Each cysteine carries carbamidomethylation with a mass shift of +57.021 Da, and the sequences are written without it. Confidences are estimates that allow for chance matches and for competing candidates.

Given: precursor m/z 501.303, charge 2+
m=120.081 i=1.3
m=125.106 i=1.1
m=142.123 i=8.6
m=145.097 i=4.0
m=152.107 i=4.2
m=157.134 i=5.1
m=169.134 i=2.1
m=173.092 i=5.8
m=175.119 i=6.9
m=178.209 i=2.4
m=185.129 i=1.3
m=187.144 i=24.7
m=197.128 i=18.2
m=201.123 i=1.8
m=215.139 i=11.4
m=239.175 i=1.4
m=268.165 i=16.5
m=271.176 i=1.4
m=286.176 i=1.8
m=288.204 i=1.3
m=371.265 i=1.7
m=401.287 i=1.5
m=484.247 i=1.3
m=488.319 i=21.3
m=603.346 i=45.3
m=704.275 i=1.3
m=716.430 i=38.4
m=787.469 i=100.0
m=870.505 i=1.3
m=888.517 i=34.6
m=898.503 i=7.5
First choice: LTALDSLLR, probability 99%
PTMs: none
Elemental formula: C44H80N12O14
Calculated mass: 1000.5917 Da
Share of listed intensity explained: 91%
Organism: Trichoplusia ni
Precursor neutral mass: 1000.591 Da
Stretches of unproven order: none
Peak identities: {"y1": 175.119, "y2": 288.204, "y3": 401.287, "y4": 488.319, "y5": 603.346, "y6": 716.430, "y7": 787.469, "y8": 888.517, "b2": 215.139, "b3": 286.176, "y2-17": 271.176, "y8-18": 870.505, "b2-18": 197.128, "b3-18": 268.165, "a2": 187.144, "internal TA-28": 145.097, "internal AL-28": 157.134, "internal TA": 173.092, "internal AL": 185.129, "internal SL": 201.123}

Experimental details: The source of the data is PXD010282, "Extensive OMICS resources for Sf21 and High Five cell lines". The study covers Spodoptera frugiperda and Trichoplusia ni. Sample details: strain: High Five; material: cells; extract: tryptic peptides, high pH reversed-phase prefractionated; method: MaxQuant Andromeda peak list, HCD FTMS. Proteolysis was carried out with trypsin. Processing: isotope clusters collapsed and converted to charge 1; other peaks left as measured.